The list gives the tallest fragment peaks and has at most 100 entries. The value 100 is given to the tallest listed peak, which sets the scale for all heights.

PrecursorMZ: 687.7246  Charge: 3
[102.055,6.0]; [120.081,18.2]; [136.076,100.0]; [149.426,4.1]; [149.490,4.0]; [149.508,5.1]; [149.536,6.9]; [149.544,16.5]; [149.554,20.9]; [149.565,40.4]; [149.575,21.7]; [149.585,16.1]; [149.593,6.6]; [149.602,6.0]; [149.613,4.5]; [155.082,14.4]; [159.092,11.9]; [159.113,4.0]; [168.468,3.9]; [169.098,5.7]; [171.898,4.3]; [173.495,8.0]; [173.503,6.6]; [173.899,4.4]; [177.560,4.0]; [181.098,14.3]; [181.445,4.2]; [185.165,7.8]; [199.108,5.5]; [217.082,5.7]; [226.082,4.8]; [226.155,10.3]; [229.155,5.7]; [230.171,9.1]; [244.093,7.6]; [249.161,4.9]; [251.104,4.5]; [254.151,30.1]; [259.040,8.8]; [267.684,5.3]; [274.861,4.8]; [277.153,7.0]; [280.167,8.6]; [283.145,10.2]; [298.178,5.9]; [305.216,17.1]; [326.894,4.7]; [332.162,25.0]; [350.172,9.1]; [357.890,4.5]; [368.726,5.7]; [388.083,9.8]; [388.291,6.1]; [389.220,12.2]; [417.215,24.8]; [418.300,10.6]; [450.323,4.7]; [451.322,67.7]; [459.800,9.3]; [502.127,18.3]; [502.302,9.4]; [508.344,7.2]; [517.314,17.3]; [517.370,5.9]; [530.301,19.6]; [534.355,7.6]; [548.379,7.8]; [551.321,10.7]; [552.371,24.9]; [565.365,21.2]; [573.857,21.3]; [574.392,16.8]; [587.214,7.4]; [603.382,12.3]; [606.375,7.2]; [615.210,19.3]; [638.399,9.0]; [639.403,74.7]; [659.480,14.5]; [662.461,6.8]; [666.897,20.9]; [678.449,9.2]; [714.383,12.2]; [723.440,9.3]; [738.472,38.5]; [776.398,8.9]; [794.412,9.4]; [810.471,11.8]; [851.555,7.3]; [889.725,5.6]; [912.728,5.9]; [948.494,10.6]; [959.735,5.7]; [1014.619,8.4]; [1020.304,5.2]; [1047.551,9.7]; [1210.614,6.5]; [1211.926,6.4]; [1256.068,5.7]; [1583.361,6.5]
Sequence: VSYFPTVPGVYIVSTK[+304.2071] (0.99)
Modifications: a TMTpro tag on K16 | Monoisotopic mass: 2060.1519 Da | Mass error: +0.0 ppm | Cleavages seen: 9 of 15 | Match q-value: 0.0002 | Taxon: Mus musculus | Measured neutral mass: 2060.152 Da
Fragment ions:
m/z 120.081: imm(F)
m/z 136.076: imm(Y)
m/z 159.113: a(2)
m/z 169.098: b(2)-H2O
m/z 254.151: int(VPG)
m/z 267.684: y(2)-H2O++
m/z 280.167: int(PTV-H2O)
m/z 298.178: int(PTV)
m/z 305.216: tag ion
m/z 332.162: b(3)-H2O
m/z 350.172: b(3)
m/z 417.215: int(PGVY)
m/z 451.322: y(1)
m/z 530.301: int(PGVYI)
m/z 534.355: y(2)-H2O
m/z 551.321: int(PTVPGV)
m/z 552.371: y(2)
m/z 639.403: y(3)
m/z 738.472: y(4)
m/z 776.398: b(7)-H2O
m/z 794.412: b(7)
m/z 851.555: y(5)
m/z 948.494: b(9)
m/z 1014.619: y(6)
m/z 1047.551: b(10)
m/z 1210.614: b(11)

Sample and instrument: The biological source of the sample is Mus musculus. enzyme=trypsin. Setup: Orbitrap Fusion, HCD.